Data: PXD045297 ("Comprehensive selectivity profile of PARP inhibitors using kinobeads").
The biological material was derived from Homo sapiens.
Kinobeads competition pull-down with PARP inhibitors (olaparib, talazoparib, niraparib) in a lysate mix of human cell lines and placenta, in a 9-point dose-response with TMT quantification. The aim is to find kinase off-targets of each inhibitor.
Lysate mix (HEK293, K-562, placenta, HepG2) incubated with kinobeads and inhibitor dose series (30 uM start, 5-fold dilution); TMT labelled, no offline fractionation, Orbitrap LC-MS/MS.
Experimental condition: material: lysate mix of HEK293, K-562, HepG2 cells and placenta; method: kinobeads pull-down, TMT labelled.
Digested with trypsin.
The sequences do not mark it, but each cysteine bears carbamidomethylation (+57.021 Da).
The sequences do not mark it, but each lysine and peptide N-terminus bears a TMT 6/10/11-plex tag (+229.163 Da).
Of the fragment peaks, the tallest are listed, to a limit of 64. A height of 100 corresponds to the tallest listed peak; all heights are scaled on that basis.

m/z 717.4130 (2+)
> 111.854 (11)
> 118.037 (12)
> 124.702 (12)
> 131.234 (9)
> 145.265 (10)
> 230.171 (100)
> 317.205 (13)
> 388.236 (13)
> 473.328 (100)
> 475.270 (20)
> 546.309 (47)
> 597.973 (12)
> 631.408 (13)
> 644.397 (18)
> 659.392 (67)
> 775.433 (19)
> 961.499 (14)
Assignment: SASAIMGNPK (secure)
Precursor mass error: +0.0 ppm
Share of listed intensity explained: 84%
Precursor neutral mass: 1432.811 Da
Order not shown by the fragments: G7-N8, P9-K10
Identified fragments:
> 111.854 (11) [?]
> 118.037 (12) [?]
> 124.702 (12) [?]
> 131.234 (9) [?]
> 145.265 (10) [?]
> 230.171 (100) [tag ion]
> 317.205 (13) [b1]
> 388.236 (13) [b2]
> 473.328 (100) [y2]
> 475.270 (20) [b3]
> 546.309 (47) [b4]
> 597.973 (12) [?]
> 631.408 (13) [?]
> 644.397 (18) [y4]
> 659.392 (67) [b5]
> 775.433 (19) [y5]
> 961.499 (14) [b8]